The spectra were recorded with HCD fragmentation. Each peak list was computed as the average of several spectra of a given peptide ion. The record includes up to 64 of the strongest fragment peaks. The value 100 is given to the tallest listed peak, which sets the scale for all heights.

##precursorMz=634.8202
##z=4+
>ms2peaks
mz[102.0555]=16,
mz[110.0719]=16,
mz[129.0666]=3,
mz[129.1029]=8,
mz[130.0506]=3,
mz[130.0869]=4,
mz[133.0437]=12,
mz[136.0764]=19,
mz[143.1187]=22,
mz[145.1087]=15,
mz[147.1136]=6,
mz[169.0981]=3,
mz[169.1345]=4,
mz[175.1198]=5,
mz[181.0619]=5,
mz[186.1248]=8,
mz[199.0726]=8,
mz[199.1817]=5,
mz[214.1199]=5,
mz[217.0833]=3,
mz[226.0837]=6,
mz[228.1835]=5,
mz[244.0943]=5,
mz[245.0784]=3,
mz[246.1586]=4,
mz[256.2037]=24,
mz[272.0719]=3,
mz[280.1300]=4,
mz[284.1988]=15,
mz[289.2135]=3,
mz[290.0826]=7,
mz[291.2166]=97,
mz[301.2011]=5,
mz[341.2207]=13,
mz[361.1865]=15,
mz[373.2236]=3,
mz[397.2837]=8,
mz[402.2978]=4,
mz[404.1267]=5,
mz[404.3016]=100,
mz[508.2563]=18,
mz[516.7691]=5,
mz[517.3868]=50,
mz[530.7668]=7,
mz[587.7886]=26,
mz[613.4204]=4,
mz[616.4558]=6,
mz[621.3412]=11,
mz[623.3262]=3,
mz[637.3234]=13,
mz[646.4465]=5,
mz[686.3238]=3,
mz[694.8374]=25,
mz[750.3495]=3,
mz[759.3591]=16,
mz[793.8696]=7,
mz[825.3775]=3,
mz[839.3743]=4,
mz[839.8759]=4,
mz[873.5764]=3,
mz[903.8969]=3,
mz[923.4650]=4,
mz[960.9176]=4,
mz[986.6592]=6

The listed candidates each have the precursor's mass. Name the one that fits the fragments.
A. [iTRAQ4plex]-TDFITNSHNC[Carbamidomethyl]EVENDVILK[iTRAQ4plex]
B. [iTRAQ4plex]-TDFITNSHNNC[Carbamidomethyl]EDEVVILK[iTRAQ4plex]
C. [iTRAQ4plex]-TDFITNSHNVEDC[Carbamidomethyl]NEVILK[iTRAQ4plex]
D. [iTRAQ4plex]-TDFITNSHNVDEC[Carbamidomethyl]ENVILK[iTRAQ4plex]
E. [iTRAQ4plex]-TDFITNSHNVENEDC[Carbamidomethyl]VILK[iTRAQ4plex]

It is D, [iTRAQ4plex]-TDFITNSHNVDEC[Carbamidomethyl]ENVILK[iTRAQ4plex].

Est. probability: 0.99
Interpreted peaks:
y1: 291.2166
y2: 404.3016
y3: 517.3868
y4: 616.4558
b1: 246.1586
b2: 361.1865
b3: 508.2563
b4: 621.3412
b7: 923.4650
b8²⁺: 530.7668
b9²⁺: 587.7886
b10²⁺: 637.3234
b11²⁺: 694.8374
b12²⁺: 759.3591
b13²⁺: 839.3743
b14²⁺: 903.8969
b15²⁺: 960.9176
y9-H2O²⁺: 623.3262
b11-NH3²⁺: 686.3238
b12-H2O²⁺: 750.3495
internal NV-CO: 186.1248
internal NV: 214.1199
internal DE-CO: 217.0833
internal EN-H2O: 226.0837
internal EN: 244.0943
internal DE: 245.0784
internal EC[Carbamidomethyl]-H2O: 272.0719
internal EC[Carbamidomethyl]: 290.0826
internal C[Carbamidomethyl]EN: 404.1267
immonium E: 102.0555
immonium H: 110.0719
immonium C(cam): 133.0437
tag ion: 145.1087
b13²⁺ M+1: 839.8759